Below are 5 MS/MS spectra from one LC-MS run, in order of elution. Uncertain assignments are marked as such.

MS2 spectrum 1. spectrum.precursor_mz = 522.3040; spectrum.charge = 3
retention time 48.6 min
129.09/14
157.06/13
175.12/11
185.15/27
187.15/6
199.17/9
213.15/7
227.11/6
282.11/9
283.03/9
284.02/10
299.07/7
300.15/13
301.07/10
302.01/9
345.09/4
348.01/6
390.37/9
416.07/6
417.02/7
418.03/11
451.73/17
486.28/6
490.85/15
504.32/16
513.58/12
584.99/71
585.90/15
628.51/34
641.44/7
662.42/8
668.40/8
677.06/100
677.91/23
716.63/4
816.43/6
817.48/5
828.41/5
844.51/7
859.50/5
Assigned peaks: {"y1 +R": 175.12, "y3 +LG": 345.09, "y8": 844.51, "y11(2+) +PAR": 584.99, "y11(3+)": 390.37, "y12(2+) +S": 628.51, "y13(2+) +P": 677.06, "y13(3+)": 451.73, "b2 +VL": 213.15, "b4(2+) +PS": 199.17, "y1-H2O": 157.06, "y5-NH3": 486.28, "a2": 185.15, "a3": 282.11}
Hits:
#1 VLPSPARPFPASLGR | 95%

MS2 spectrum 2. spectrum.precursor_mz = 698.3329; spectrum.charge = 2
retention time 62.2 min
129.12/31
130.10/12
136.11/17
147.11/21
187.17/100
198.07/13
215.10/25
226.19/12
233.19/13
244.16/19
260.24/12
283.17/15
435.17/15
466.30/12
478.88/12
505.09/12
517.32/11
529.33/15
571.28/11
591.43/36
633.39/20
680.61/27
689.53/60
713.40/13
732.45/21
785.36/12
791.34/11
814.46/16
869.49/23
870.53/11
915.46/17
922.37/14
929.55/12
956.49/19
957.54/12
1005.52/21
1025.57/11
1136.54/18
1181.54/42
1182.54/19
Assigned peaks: {"y1 +K": 147.11, "y2 +L": 260.24, "y5 +GST": 505.09, "y9": 1005.52, "b2 +DK": 244.16, "b10": 1136.54, "y1-H2O": 129.12, "b2-H2O": 226.19, "prec-H2O(2+)": 689.53}
Hits:
#1 DKM[Oxidation]HFESGSTLK | 80%

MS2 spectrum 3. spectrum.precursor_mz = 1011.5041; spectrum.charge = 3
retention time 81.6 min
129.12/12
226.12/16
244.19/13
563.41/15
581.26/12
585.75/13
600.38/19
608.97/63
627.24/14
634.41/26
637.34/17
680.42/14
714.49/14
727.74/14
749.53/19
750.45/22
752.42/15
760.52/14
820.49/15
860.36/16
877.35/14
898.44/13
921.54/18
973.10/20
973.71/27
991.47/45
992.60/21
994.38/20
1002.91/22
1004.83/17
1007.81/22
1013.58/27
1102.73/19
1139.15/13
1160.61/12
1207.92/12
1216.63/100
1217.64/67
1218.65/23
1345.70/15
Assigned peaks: {"y5": 563.41, "y6 +A": 634.41, "y7 +D": 749.53, "y8 +A": 820.49, "y10 +GN": 991.47, "y12 +PQ": 1216.63, "y12(2+)": 608.97, "y13 +E": 1345.70, "b7": 760.52, "b10 +VDQ": 1102.73, "b13(2+) +GLS": 680.42, "y10+i": 992.60, "y12+i": 1217.64}
Hits:
#1 LSVFQQGVDQGLSLSQEPQGNADASSLTR | 90%

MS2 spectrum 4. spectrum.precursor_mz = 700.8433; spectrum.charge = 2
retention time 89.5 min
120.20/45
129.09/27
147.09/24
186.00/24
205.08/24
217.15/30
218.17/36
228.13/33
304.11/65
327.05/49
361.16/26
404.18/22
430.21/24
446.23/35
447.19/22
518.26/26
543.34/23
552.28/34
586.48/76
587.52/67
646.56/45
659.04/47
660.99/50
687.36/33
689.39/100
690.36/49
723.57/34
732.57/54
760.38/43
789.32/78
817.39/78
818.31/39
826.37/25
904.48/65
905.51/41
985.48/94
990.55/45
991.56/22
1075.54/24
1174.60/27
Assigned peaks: nothing assigned
Hits: unknown

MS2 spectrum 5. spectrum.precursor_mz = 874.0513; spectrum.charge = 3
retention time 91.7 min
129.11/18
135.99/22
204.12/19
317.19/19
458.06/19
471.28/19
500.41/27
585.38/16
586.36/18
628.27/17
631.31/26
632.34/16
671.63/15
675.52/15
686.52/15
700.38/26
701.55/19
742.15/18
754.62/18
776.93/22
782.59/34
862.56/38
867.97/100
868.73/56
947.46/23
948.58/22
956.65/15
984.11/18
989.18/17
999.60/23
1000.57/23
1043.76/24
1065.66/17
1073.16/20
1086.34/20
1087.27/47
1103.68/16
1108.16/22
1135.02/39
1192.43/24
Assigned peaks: nothing assigned
Hits: no confident match

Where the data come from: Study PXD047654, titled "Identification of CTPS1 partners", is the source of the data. The biological source of the sample is Homo sapiens. The sample: strain: HEK293T; material: cells; extract: GFP-Trap immunoprecipitate, on-bead tryptic digest. The proteins were cleaved with trypsin. The peptide ions were fragmented by HCD; the mass spectrometer was Orbitrap Fusion. MS2 resolution: low (0.5 m/z tolerance).